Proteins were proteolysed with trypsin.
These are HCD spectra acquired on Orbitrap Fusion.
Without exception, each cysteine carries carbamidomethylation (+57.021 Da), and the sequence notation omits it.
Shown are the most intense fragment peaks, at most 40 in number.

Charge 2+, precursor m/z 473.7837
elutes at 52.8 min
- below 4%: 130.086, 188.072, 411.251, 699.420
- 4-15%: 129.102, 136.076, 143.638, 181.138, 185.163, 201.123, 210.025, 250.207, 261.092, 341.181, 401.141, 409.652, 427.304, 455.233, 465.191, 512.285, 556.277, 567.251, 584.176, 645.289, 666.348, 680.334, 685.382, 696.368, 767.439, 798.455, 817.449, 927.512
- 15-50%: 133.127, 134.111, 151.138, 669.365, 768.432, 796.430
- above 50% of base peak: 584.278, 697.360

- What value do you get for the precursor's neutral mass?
  Neutral mass: 945.553 Da; formula: (m/z − 1.00728) × 2.

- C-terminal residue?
  Lysine, written K.

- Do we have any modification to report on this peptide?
  Yes (a heavy SILAC label on R1 and a SILAC label on K7).

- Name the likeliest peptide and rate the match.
  R[Label:13C(6)]YEEIVK[Label:2H(4)]
Match probability: 0.98

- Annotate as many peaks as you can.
  151.138 y1 | 250.207 y2 | 455.233 b3 | 584.278 b4 | 697.360 b5 | 796.430 b6 | 133.127 y1-H2O | 134.111 y1-NH3 | 567.251 b4-NH3 | 680.334 b5-NH3 | 669.365 a5 | 768.432 a6 | 136.076 immonium Y

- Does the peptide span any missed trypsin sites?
  None.

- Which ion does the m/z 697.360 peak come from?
  What appears at m/z 697.360 is b5, namely the first 5 residues (RYEEI), charge 1+.

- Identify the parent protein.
  Elongation factor 1-alpha 1 (EEF1A1, P68104), residues 166 to 172 (not unique: other genes encoding it, 1).

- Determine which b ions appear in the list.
  b3, b4, b5 and b6.